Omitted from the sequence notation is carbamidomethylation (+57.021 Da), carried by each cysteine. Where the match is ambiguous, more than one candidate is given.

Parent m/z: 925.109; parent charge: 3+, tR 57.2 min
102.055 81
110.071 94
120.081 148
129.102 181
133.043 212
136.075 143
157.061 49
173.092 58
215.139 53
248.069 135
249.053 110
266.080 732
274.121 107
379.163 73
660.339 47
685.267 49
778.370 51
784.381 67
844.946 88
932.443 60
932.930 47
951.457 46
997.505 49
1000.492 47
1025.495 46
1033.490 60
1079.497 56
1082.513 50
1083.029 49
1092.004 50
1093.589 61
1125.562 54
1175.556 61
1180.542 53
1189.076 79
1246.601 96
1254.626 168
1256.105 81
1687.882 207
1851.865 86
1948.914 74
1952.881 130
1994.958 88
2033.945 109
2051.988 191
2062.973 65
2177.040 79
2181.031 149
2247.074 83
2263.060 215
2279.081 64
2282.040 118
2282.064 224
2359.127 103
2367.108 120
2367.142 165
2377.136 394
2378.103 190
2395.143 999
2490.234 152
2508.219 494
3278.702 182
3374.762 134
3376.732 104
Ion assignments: 266.080 = y2; 379.163 = y3; 1079.497 = b9; 1952.881 = b16; 2051.988 = b17; 2181.031 = b18; 2282.064 = b19; 2395.143 = b20; 2508.219 = b21; 1254.626 = b21++; 248.069 = y2-H2O; 932.443 = b15-H2O++; 932.930 = b15-NH3++; 2033.945 = b17-H2O; 1082.513 = b18-NH3++; 2377.136 = b20-H2O; 2378.103 = b20-NH3; 1189.076 = b20-H2O++; 2490.234 = b21-H2O; 102.055 = a1; 173.092 = a2; 2367.142 = a20; 215.139 = internal TI; 274.121 = internal IC; 110.071 = H immonium; 120.081 = F immonium; 133.043 = C(cam) immonium
Matches:
* EASNCFTIRHFENKFAVETLICS (confidence 90%)
Modified residues: only the fixed ones
Calculated monoisotopic mass: 2772.3000 Da
Cleavages seen: 7 of 22
Residues the ladder does not order: E1-R9, H10-A16, C22-S23

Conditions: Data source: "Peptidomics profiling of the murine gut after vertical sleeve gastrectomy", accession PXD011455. This sample is of Mus musculus origin. These peptides were analyzed without prior protease digestion. Measurements were performed with Q Exactive as the instrument.